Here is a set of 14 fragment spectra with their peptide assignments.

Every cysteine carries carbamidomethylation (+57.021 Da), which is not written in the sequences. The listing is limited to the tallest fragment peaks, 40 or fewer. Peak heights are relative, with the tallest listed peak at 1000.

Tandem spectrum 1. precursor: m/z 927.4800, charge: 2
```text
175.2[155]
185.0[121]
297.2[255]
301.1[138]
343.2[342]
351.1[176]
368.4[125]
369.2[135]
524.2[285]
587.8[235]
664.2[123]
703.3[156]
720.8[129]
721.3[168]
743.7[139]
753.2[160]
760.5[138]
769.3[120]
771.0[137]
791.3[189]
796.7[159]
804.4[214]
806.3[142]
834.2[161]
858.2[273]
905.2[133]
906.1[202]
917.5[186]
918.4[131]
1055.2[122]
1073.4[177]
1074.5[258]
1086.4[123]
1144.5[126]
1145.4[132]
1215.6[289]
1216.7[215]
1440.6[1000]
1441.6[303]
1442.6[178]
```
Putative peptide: AGTLAPQAAGVIHTDFER (fairly confident)
Calculated monoisotopic mass: 1852.9432 Da
Explained intensity: 39%
Cleavages seen: 8 of 17
Ions assigned:
175.2 → y1
343.2 → b4
720.8 → y13^2
804.4 → y6
917.5 → y7
1073.4 → y9
1144.5 → y10
1215.6 → y11
1216.7 → y11 M+1
1440.6 → y13
1441.6 → y13 M+1

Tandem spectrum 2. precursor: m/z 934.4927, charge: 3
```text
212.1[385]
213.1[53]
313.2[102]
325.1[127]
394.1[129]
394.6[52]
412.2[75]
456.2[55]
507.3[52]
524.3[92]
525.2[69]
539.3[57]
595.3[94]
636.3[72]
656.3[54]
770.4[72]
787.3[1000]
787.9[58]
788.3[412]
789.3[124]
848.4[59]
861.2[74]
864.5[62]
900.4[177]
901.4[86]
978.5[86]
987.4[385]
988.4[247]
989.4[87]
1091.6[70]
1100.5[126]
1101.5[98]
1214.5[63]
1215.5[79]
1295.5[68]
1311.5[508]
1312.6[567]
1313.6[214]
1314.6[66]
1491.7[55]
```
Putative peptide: TSPNPSKPLILDNLPNISLPNSGCPR (fairly confident)
Calculated monoisotopic mass: 2800.4542 Da
Explained intensity: 46%
Cleavages seen: 6 of 25
Ions assigned:
394.1 → y7^2
656.3 → y12^2
787.3 → y7
900.4 → y8
901.4 → y8 M+1
987.4 → y9
988.4 → y9 M+1
1100.5 → y10
1101.5 → y10 M+1
1214.5 → y11
1311.5 → y12

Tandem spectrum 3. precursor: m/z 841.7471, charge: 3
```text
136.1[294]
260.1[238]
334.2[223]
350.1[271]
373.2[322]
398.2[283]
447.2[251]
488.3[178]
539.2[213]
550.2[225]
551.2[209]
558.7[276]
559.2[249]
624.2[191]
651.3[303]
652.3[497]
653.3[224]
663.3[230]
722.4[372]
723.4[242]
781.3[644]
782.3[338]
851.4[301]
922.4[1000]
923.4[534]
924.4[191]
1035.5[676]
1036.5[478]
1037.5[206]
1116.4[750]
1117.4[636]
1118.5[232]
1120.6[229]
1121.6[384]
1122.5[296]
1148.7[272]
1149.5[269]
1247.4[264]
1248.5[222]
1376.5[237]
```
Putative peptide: MVHNGIEYGDMQLIAEAYDLLK (confident)
Calculated monoisotopic mass: 2522.2185 Da
Explained intensity: 71%
Cleavages seen: 14 of 21
Ions assigned:
136.1 → Y immonium
260.1 → y2
350.1 → b3-18
373.2 → y3
488.3 → y4
539.2 → b5
558.7 → b10^2
624.2 → b11^2 or a6
651.3 → y5
652.3 → b6
653.3 → b6 M+1
722.4 → y6
781.3 → b7
782.3 → b7 M+1
851.4 → y7
922.4 → y8
923.4 → y8 M+1
1035.5 → y9
1036.5 → y9 M+1
1116.4 → b10
1117.4 → b10 M+1
1148.7 → y10
1247.4 → b11
1248.5 → b11 M+1

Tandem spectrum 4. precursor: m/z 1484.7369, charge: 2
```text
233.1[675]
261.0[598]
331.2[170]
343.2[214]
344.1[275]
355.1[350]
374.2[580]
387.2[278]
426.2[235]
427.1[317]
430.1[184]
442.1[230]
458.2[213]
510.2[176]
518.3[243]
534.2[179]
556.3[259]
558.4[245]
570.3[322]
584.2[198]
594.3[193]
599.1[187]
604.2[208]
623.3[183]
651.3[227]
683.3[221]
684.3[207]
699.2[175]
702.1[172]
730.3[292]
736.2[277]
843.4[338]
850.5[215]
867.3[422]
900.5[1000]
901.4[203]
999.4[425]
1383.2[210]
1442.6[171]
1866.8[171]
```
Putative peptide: M(+15.99)ILSGELDDLPEQAFYMVGGIDQVIAK (fairly confident)
Calculated monoisotopic mass: 2967.4609 Da
Explained intensity: 41%
Cleavages seen: 9 of 26
Ions assigned:
233.1 → a2
261.0 → b2
331.2 → y3
374.2 → b3
430.1 → y4
518.3 → b5
558.4 → y5
843.4 → y8
900.5 → y9
901.4 → y9 M+1
999.4 → y10

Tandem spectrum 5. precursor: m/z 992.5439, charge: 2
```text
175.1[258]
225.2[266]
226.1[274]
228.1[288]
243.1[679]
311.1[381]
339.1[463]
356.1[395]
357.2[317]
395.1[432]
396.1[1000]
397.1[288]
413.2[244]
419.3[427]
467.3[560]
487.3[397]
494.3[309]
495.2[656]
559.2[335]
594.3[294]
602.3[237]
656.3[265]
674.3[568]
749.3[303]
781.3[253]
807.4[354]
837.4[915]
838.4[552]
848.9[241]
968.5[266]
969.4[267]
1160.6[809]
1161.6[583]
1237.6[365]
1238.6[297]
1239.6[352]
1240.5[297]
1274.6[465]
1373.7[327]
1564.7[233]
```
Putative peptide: QNIGVVVNPNSLFDIQVK (confident)
Calculated monoisotopic mass: 1983.0789 Da
Explained intensity: 56%
Cleavages seen: 9 of 17
Ions assigned:
225.2 → b2-18
226.1 → b2-17
228.1 → y2-18
243.1 → b2
339.1 → b3-17
356.1 → b3
395.1 → b4-18
396.1 → b4-17
397.1 → b4-17 M+1
413.2 → b4
487.3 → y4
494.3 → b5-18
495.2 → b5-17
594.3 → b6-17
602.3 → y5
749.3 → y6
807.4 → b8-17
1160.6 → y10
1161.6 → y10 M+1
1274.6 → y11
1373.7 → y12

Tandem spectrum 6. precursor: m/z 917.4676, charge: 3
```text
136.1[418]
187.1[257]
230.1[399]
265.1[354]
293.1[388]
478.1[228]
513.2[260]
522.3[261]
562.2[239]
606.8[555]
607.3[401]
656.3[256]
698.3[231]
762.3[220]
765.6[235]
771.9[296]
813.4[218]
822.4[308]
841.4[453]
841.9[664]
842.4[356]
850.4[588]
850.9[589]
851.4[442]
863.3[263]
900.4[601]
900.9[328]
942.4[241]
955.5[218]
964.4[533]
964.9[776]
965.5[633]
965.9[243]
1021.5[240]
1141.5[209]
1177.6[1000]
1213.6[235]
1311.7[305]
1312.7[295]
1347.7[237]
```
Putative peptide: KLSAQFEHTVAVTETGVEILTQYEG (fairly confident)
Calculated monoisotopic mass: 2749.3810 Da
Explained intensity: 47%
Cleavages seen: 11 of 24
Ions assigned:
136.1 → Y immonium
187.1 → y2-18
265.1 → b5^2
478.1 → y4-18
522.3 → b9^2
606.8 → b11^2
656.3 → b12^2
698.3 → b13-17^2 or b13-18^2
762.3 → b14-18^2
771.9 → b14^2
813.4 → b15-17^2 or b15-18^2
822.4 → b15^2
841.4 → b16-18^2
850.9 → b16^2
900.4 → b17^2
955.5 → b18-18^2
964.9 → b18^2
1021.5 → b19^2
1141.5 → b10
1311.7 → b12 or y24^2

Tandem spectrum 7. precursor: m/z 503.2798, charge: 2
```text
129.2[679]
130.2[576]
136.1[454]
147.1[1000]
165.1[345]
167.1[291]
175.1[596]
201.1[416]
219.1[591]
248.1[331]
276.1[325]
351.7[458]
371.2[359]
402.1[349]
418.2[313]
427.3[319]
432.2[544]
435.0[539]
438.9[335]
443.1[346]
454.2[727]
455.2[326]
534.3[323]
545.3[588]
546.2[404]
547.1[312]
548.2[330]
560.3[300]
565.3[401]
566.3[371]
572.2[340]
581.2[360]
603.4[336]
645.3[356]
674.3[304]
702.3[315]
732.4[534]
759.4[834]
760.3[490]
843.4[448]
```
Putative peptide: VFGHGFLTK (confident)
Calculated monoisotopic mass: 1004.5444 Da
Explained intensity: 33%
Cleavages seen: 6 of 8
Ions assigned:
129.2 → y1-18
147.1 → y1
219.1 → a2
248.1 → y2
276.1 → a3
351.7 → y6^2
565.3 → y5
645.3 → b6
702.3 → y6
759.4 → y7
760.3 → y7 M+1

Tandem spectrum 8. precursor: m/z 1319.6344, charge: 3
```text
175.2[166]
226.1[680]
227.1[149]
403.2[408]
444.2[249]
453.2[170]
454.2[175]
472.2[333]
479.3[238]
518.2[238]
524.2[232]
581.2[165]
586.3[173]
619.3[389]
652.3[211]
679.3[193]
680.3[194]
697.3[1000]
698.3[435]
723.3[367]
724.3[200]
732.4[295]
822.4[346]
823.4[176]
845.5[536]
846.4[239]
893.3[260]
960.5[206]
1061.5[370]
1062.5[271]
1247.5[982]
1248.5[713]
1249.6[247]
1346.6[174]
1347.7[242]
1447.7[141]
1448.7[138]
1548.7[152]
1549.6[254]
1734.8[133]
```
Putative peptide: MSPQPGVPPEEAGAAVAAESSTGTWTTVWTDLLTDLDR (fairly confident)
Calculated monoisotopic mass: 3955.8786 Da
Explained intensity: 64%
Cleavages seen: 15 of 37
Ions assigned:
175.2 → y1
403.2 → y3
444.2 → b4
518.2 → y4
524.2 → b5-17
581.2 → b6-17
619.3 → y5
679.3 → b7-18
680.3 → b7-17
697.3 → b7
698.3 → b7 M+1
732.4 → y6
845.5 → y7
846.4 → y7 M+1
960.5 → y8
1061.5 → y9
1062.5 → y9 M+1
1247.5 → y10
1248.5 → y10 M+1
1346.6 → y11
1447.7 → y12
1548.7 → y13
1734.8 → y14

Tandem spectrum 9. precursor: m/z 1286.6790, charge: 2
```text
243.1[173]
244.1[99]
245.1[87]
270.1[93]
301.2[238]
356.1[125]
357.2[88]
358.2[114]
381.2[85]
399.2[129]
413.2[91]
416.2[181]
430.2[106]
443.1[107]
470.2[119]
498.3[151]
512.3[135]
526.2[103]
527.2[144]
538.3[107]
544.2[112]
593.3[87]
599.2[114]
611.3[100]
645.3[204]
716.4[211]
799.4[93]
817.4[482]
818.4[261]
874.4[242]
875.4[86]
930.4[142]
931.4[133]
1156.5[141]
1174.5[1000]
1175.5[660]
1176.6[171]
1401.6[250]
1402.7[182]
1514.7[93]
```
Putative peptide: IELSSVTQAEINLPFITATQDGPK (confident)
Calculated monoisotopic mass: 2571.3432 Da
Explained intensity: 73%
Cleavages seen: 13 of 23
Ions assigned:
243.1 → b2
301.2 → y3
356.1 → b3
399.2 → y4-17
416.2 → y4
443.1 → b4
512.3 → b5-18
526.2 → y5-18
527.2 → y5-17
544.2 → y5
611.3 → b6-18
645.3 → y6
716.4 → y7
799.4 → y8-18
817.4 → y8
818.4 → y8 M+1
930.4 → y9
1156.5 → y11-18
1174.5 → y11
1175.5 → y11 M+1
1401.6 → y13
1402.7 → y13 M+1
1514.7 → y14

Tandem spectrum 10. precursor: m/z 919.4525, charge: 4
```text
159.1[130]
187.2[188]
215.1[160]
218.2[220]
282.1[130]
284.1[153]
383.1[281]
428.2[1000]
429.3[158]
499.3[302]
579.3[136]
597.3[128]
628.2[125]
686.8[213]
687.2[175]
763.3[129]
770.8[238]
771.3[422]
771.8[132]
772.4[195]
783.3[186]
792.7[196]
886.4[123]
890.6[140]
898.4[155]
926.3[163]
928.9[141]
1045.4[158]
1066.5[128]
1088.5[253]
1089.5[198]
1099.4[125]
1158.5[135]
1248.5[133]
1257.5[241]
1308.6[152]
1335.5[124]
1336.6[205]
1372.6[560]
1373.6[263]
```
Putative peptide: TLLM(+15.99)GVNHDLFDPAVDTIVSNASCTTNCLAPIAK (fairly confident)
Calculated monoisotopic mass: 3673.7790 Da
Explained intensity: 58%
Cleavages seen: 13 of 33
Ions assigned:
187.2 → a2
215.1 → b2
218.2 → y2
428.2 → y4
429.3 → y4 M+1
499.3 → y5
686.8 → b12^2
771.3 → b14^2
772.4 → y7
886.4 → y8
928.9 → b17^2
1088.5 → y10
1089.5 → y10 M+1
1248.5 → y11
1257.5 → b11
1335.5 → y12
1372.6 → b12
1373.6 → b12 M+1

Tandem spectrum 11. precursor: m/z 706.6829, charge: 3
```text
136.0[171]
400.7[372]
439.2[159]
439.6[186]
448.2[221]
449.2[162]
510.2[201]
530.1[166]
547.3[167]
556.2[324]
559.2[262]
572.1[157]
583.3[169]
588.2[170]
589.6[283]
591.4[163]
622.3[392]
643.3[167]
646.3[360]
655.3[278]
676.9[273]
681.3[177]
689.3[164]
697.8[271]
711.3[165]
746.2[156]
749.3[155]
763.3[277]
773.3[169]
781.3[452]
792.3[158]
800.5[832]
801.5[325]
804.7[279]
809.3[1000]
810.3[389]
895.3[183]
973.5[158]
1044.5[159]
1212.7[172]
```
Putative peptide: ETGRDSYPPAEDPGVLSVTK (fairly confident)
Calculated monoisotopic mass: 2117.0277 Da
Explained intensity: 49%
Cleavages seen: 6 of 19
Ions assigned:
136.0 → Y immonium
400.7 → y8^2
547.3 → y5
559.2 → b5
646.3 → y6 or b6
655.3 → y13^2
781.3 → a7
792.3 → b7-17
800.5 → y8
801.5 → y8 M+1
809.3 → b7
810.3 → b7 M+1
1044.5 → y10
1212.7 → y12

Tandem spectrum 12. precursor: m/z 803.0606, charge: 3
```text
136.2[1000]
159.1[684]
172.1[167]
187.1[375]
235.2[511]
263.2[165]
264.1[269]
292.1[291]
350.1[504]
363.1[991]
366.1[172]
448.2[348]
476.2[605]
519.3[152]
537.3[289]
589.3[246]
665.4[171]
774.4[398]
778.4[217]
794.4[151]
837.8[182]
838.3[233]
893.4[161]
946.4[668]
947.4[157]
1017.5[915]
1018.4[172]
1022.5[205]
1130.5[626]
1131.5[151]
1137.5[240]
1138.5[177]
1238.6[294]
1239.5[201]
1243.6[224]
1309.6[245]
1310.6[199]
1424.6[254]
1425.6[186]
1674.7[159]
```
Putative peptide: SVYVGNLSYDATDEDLKTAFAK (confident)
Calculated monoisotopic mass: 2406.1591 Da
Explained intensity: 49%
Cleavages seen: 14 of 21
Ions assigned:
136.2 → Y immonium
159.1 → a2
187.1 → b2
350.1 → b3
519.3 → y5-18
537.3 → y5
665.4 → y6
774.4 → y21^3
778.4 → y7
794.4 → y14^2
838.3 → y15^2
893.4 → y8
1022.5 → y9
1137.5 → y10
1138.5 → y10 M+1
1238.6 → y11
1239.5 → y11 M+1
1309.6 → y12
1310.6 → y12 M+1
1424.6 → y13
1425.6 → y13 M+1
1674.7 → y15

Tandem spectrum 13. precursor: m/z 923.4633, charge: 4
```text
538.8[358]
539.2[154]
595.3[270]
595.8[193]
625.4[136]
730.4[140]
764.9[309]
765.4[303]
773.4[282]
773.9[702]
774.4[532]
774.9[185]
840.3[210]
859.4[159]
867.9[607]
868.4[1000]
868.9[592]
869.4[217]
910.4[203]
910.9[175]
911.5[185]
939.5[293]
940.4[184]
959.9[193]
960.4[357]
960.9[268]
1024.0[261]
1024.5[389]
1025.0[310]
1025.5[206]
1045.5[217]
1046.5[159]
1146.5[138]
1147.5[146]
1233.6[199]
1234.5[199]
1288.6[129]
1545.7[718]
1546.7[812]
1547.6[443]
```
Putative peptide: GRPTVEAEVHLVNGSMGLAQVPSGASTGSFEAHELR (fairly confident)
Calculated monoisotopic mass: 3689.8220 Da
Explained intensity: 57%
Cleavages seen: 15 of 35
Ions assigned:
538.8 → b10^2
595.3 → b11^2
625.4 → y5
730.4 → b14^2
773.4 → y15^2
773.9 → b15^2
840.3 → b8
868.4 → b17^2
939.5 → b9
940.4 → b9 M+1
960.4 → b19^2
1024.5 → b20^2
1045.5 → y9
1046.5 → y9 M+1
1146.5 → y10
1233.6 → y11
1288.6 → b12
1545.7 → y15
1546.7 → b15
1547.6 → b15 M+1

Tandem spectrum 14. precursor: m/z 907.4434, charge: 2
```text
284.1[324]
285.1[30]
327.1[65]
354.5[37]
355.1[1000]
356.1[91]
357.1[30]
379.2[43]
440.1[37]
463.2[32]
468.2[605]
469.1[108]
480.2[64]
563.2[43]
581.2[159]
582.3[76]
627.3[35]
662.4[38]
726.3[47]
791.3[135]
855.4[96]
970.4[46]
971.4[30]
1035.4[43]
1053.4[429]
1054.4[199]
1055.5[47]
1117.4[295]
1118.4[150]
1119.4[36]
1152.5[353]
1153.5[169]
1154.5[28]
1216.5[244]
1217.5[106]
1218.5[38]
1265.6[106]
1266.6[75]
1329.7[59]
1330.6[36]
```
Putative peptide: ENGALLVFDEVM(+15.99)TGFR (confident)
Calculated monoisotopic mass: 1812.8716 Da
Explained intensity: 65%
Cleavages seen: 9 of 15
Ions assigned:
284.1 → b3-17
355.1 → b4-17
356.1 → b4-17 M+1
379.2 → y3
463.2 → y4-17
468.2 → b5-17
469.1 → b5-17 M+1
480.2 → y4
581.2 → b6-17
582.3 → b6-17 M+1
627.3 → y5
726.3 → y6
855.4 → y7
970.4 → y8
971.4 → y8 M+1
1117.4 → y9
1118.4 → y9 M+1
1216.5 → y10
1217.5 → y10 M+1
1329.7 → y11
1330.6 → y11 M+1

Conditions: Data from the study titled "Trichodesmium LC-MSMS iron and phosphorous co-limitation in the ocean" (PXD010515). Species sampled: Trichodesmium erythraeum IMS101. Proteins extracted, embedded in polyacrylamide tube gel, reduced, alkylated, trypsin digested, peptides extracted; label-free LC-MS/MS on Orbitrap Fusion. Sample conditions: strain: IMS101. Proteins were cut into peptides with trypsin. Spectra from Orbitrap Fusion. Fragment masses are of low resolution, good to about 0.5 m/z.